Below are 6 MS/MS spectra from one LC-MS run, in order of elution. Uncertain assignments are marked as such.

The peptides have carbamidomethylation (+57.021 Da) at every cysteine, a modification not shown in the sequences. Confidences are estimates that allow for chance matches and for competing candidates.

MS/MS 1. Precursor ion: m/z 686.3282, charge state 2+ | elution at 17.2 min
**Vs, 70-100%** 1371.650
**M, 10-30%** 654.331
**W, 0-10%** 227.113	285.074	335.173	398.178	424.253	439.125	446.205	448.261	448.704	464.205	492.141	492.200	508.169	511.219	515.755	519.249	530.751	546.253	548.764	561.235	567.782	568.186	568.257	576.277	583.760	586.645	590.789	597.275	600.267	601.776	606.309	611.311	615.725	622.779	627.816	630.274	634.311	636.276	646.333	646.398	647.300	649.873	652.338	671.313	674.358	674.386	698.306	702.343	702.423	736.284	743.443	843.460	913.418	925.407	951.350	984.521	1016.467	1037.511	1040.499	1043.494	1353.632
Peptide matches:
  GREM[Oxidation]AHPELGMK (0.90)
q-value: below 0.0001
Interpreted peaks:
parent 1371.65
parent-CH4SO++ 654.33
b6 698.31
y6 674.36
b6-CH4SO 634.31
y3 335.17
y4 448.26
b7++ 398.18
b9++ 519.25
b5 561.24

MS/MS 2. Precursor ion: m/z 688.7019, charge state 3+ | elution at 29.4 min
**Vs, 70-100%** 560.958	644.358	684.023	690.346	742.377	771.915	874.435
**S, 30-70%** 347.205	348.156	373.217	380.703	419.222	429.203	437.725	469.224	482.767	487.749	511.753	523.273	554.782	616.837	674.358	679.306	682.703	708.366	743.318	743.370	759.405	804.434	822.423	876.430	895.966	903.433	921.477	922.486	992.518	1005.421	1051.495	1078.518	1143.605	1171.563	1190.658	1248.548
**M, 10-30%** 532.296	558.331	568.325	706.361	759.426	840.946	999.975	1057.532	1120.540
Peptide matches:
  EAALHVSNVAVVDSNGKPTR (0.90)
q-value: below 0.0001
Interpreted peaks:
y8 874.44
y15++ 771.92
b7-H2O 690.35
y7-NH3 742.38
y8-NH3++ 429.20
b10-H2O++ 487.75
b10 992.52
parent-H2O+++ 682.70
y11 1143.61
y7 759.41
b12 1190.66
y3 373.22
b7 708.37
b9 M+1 922.49
y8++ 437.73
b8 822.42
b9 921.48
y5 558.33

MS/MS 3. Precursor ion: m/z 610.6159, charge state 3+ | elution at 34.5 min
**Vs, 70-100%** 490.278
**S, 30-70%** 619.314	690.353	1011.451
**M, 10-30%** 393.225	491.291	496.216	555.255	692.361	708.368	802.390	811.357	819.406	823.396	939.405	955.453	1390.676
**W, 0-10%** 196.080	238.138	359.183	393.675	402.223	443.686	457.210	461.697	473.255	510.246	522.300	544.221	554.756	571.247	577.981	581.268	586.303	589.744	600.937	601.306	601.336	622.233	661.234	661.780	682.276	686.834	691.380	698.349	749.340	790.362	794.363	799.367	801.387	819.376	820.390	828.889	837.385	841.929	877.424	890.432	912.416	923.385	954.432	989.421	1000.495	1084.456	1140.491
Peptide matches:
  KFGFSEDEAEAEPFAR (0.99)
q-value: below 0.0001
Interpreted peaks:
y4 490.28
y5 619.31
y6 690.35
b9 1011.45
y3 393.23
b7 811.36
y7 819.41
y7-H2O M+1 802.39
y7-H2O 801.39
y8 890.43
y4-NH3 473.26
b8-H2O++ 461.70
y5-H2O 601.31
b12-H2O++ 661.78
y13++ 749.34
y9++ 510.25
b8-NH3 923.39
b10 1140.49

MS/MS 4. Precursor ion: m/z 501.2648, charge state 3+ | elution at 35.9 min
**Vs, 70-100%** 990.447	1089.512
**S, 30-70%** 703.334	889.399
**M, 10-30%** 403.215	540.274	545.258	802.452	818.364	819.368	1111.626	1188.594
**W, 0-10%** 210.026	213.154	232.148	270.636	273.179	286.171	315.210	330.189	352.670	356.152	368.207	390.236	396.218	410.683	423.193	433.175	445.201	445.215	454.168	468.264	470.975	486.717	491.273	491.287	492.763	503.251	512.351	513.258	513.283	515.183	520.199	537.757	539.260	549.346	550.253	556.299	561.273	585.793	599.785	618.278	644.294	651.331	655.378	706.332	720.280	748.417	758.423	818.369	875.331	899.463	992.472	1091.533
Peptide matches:
  SLIVVTADYHMPR (0.99)
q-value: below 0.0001
Interpreted peaks:
y8 990.45
y9 1089.51
y5 703.33
y7 889.40
y4 540.27
y9++ 545.26
y3 403.22
y10 1188.59
y6 818.36
y10-H2O++ 585.79
y7++ 445.20
y8-H2O++ 486.72
y11++ 651.33
b5 512.35
y4++ 270.64

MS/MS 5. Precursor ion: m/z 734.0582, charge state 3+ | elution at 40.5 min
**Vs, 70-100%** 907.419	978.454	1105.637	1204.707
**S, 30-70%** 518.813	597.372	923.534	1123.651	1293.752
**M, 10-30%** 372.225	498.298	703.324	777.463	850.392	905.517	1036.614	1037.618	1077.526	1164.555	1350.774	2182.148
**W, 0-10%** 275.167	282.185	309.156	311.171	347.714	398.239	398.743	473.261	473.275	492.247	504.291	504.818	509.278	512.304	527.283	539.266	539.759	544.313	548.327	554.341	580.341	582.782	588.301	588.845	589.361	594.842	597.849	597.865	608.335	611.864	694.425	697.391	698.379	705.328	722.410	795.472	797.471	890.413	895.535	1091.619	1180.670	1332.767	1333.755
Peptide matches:
  LRLDVPTQLSVAGFDDTPGAK (0.99)
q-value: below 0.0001
Interpreted peaks:
y9 907.42
b10-H2O 1105.64
b11-H2O 1204.71
y10 978.45
b10 1123.65
b12 1293.75
b8 923.53
b5 597.37
b9++ 518.81
y4 372.23
b8-H2O 905.52
y7 703.32
y12 1164.56
b13 1350.77
y8 850.39
b9 1036.61
b7-H2O 777.46
b4 498.30
y11 1077.53
b7 795.47
b6 694.43
y6 588.30
b11++ 611.86
a8 895.54
b13-NH3 1333.76
b6++ 347.71
b13-H2O 1332.77
int(PTQLS) 527.28
b5-NH3 580.34
y3 275.17
y5 473.28
b7++ 398.24
y12++ 582.78
y11++ 539.27

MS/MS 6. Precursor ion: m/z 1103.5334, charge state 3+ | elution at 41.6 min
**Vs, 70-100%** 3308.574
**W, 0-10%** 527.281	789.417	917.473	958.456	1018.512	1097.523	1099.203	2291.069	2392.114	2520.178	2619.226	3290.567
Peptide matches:
  VGLAGEYVQTPYDPLTQTFQGDGLTHDETR (0.60)
  something unlisted (0.40)
Interpreted peaks:
parent 3308.57
y20 2291.07
y21 2392.11
b8 789.42
y22 2520.18
y19++ 1097.52
y23 2619.23
b6 527.28
y17++ 958.46
b9 917.47
b10 1018.51

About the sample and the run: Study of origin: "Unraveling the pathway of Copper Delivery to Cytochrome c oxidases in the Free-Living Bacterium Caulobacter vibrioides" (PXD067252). Material from Caulobacter vibrioides NA1000 was analysed. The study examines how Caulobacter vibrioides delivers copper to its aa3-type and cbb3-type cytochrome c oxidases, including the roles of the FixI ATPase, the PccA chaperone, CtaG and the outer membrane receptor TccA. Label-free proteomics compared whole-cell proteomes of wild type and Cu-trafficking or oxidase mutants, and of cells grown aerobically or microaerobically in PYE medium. Proteins were proteolysed with trypsin. MS/MS acquired on timsTOF Pro.